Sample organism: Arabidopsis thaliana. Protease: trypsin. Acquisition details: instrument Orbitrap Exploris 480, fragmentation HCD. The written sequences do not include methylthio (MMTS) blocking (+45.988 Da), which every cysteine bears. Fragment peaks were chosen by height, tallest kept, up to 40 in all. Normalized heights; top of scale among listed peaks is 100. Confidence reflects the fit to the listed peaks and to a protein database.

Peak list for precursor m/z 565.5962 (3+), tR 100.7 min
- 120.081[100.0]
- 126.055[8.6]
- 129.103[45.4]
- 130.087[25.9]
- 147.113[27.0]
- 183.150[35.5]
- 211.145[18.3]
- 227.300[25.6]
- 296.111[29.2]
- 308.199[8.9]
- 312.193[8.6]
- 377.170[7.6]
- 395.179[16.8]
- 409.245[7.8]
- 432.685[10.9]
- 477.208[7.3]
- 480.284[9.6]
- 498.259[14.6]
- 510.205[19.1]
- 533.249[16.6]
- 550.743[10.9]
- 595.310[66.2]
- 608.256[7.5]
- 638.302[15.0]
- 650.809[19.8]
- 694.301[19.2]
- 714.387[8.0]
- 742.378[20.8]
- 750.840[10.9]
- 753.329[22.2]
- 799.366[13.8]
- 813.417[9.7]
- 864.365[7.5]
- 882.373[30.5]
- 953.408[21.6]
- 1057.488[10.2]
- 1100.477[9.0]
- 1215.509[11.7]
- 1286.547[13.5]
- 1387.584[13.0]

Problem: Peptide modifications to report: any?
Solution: None to report.

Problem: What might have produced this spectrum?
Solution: PPLTADFAEDKDVCK (99%)

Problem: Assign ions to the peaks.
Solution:
- imm. F, 120.081
- y1-H2O, 129.103
- y1-NH3, 130.087
- y1, 147.113
- internal PL-CO, 183.150
- internal PL, 211.145
- y2, 296.111
- b3, 308.199
- internal PLT, 312.193
- y6 2+, 377.170
- y3, 395.179
- b4, 409.245
- y7-H2O 2+, 432.685
- y8 2+, 477.208
- b5, 480.284
- internal PLTAD, 498.259
- y4, 510.205
- y14 3+, 533.249
- y9 2+, 550.743
- b6, 595.310
- y10 2+, 608.256
- y5, 638.302
- b12 2+, 650.809
- y12 2+, 694.301
- a7, 714.387
- b7, 742.378
- y13 2+, 750.840
- y6, 753.329
- y14 2+, 799.366
- b8, 813.417
- y7-H2O, 864.365
- y7, 882.373
- y8, 953.408
- b10, 1057.488
- y9, 1100.477
- y10, 1215.509
- y11, 1286.547
- y12, 1387.584